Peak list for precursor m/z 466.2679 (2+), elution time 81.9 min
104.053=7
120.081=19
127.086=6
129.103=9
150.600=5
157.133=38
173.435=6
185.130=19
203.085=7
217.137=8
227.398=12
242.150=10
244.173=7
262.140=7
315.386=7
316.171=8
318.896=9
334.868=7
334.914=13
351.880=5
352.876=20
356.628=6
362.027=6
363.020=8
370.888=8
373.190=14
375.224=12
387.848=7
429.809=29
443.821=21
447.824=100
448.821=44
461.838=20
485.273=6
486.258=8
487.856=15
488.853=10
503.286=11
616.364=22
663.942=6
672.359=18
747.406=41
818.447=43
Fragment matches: 262.140 = y2, 375.224 = y3, 503.286 = y4, 616.364 = y5, 747.406 = y6, 818.447 = y7, 185.130 = b2, 316.171 = b3, 129.103 = y1-H2O, 485.273 = y4-H2O, 486.258 = y4-NH3, 157.133 = a2, 373.190 = MIQ internal, 104.053 = imm. M
Leading candidate: IAMIQLDK
Confidence: 0.99
Mods: none
Theoretical neutral mass: 930.5208 Da
Precursor mass error: +0.4 ppm
Explained intensity: 36%
Cleavages seen: 6 of 7
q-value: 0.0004
Source protein: DNA polymerase I (polA, P59199)
Location: 807-814
Neutral mass: 930.521 Da

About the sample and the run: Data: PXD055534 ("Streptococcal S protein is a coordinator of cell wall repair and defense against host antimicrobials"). The material is from Streptococcus pneumoniae D39. Sample details: strain: D39; material: cell lysate; medium: C+Y medium; time: exponential phase (OD600 0.2); extract: GFP-Trap pull-down. Proteins were subjected to digestion with trypsin. Instrument of acquisition: Orbitrap Exploris 480.